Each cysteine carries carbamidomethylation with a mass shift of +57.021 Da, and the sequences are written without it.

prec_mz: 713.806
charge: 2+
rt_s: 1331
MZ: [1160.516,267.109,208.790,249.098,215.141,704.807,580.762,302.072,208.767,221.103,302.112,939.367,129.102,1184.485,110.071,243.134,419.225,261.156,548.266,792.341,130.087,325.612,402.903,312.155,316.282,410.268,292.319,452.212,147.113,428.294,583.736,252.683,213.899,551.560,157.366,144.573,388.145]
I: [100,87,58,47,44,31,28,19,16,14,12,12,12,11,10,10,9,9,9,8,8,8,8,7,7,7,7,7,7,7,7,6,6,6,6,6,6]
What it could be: {"ELSGTM[Oxidation]EN[Deamidated]ESANK": 0.98}
Modifications: oxidation on M6 and deamidation on N8; Molecular formula: C55H91N15O27S; Matched intensity: 28%; Backbone bonds with an ion: 7 of 12; Measured neutral mass: 1425.597 Da; Order not fixed by the main ion series: E1-L2, S3-T5, E7-N8, S10-A11
Fragment matches:
m/z 215.141: a2
m/z 704.807: parent-H2O^2
m/z 939.367: y8
m/z 129.102: y1-H2O
m/z 1184.485: y11
m/z 243.134: b2
m/z 419.225: y4
m/z 261.156: y2
m/z 548.266: y5
m/z 792.341: y7
m/z 130.087: y1-NH3
m/z 312.155: b3-H2O
m/z 147.113: y1
m/z 583.736: y11-H2O^2

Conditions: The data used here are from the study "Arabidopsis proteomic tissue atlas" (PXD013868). The sample was prepared from Arabidopsis thaliana. Sample conditions: strain: Columbia-0; genotype: wild type. Proteolysis was carried out with trypsin. Spectra were acquired by HCD fragmentation; the instrument was Q Exactive HF.